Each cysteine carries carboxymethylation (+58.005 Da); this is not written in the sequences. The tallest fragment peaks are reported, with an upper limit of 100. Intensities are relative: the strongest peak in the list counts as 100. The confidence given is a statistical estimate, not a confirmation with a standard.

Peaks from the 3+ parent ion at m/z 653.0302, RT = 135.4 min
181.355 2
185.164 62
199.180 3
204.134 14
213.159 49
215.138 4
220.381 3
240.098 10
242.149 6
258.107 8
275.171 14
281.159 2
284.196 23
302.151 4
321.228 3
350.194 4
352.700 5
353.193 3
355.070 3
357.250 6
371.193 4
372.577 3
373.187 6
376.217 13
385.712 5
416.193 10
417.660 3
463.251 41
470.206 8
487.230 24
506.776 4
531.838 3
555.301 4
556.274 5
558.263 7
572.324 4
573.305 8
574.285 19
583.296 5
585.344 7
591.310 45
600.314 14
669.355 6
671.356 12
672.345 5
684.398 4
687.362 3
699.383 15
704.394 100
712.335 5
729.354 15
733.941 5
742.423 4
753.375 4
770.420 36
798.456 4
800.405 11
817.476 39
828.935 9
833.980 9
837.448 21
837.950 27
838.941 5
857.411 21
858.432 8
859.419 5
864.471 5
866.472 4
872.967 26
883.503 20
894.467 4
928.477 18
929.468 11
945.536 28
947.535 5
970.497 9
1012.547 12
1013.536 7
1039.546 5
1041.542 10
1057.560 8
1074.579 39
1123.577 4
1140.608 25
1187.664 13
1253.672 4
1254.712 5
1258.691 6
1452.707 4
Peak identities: 185.164 a2; 204.134 y2; 213.159 b2; 240.098 int(EQ-H2O); 242.149 int(QI); 258.107 int(EQ); 275.171 y3; 284.196 b3; 302.151 int(PGF); 352.700 y7 2+; 371.193 int(LEQ); 373.187 int(APGF); 376.217 y4; 416.193 int(PGFN); 463.251 y5; 487.230 int(PGFNA); 573.305 y6-H2O; 574.285 y6-NH3; 585.344 b6; 591.310 y6; 600.314 int(PGFNAL); 687.362 y7-NH3; 699.383 b7; 704.394 y7; 742.423 a8; 770.420 b8; 817.476 y8; 828.935 y16-NH3 2+; 837.448 y16 2+; 837.950 y16 2+ isotope; 866.472 b9-NH3; 872.967 y17 2+; 883.503 b9; 945.536 y9; 1012.547 b10; 1057.560 y10-NH3; 1074.579 y10; 1123.577 b11-NH3; 1140.608 b11; 1187.664 y11; 1258.691 y12
Rank 1: VIAPGFNALEQILQSTAGK
Estimated probability: 99%
Elemental formula: C88H145N23O27 | Precursor error: +0.4 ppm | Intensity explained: 74% | Bond coverage: 14 of 18 | Measured neutral mass: 1956.069 Da

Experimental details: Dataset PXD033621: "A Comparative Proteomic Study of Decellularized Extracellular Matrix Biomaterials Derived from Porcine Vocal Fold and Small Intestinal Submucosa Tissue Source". The sample derives from Sus scrofa. Sample conditions: material: vocal fold; treatment: native (not decellularized). Protein cleavage by trypsin. The mass spectrometer was Orbitrap Fusion.